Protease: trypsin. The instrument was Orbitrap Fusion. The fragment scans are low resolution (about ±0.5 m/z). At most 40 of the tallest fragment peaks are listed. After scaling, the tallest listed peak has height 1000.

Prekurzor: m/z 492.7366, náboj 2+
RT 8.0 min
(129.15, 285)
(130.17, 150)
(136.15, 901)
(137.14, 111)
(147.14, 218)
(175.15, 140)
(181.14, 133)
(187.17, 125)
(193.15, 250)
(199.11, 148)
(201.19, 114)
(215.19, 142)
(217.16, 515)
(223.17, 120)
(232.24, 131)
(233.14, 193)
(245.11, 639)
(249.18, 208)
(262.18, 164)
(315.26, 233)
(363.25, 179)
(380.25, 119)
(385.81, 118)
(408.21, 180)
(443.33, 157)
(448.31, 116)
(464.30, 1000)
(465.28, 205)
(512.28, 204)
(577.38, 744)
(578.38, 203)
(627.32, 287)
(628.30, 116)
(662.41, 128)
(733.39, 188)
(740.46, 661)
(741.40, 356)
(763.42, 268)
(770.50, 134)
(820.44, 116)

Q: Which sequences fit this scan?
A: DEYITSTR
Confidence: near certain, 99%

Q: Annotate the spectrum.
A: y1 (175.15), y3 (363.25), y4 (464.30), y5 (577.38), y6 (740.46), b2 (245.11), b3 (408.21), a2 (217.16), a3 (380.25), Imm-Y (136.15), y4 M+1 (465.28), y5 M+1 (578.38), y6 M+1 (741.40)

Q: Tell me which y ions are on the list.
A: y1, y3, y4, y5 and y6.

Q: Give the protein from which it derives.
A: PilT protein domain protein (Nmar_1054, A9A4H2), residues 562 to 569.

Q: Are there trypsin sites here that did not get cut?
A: Missed sites: 0.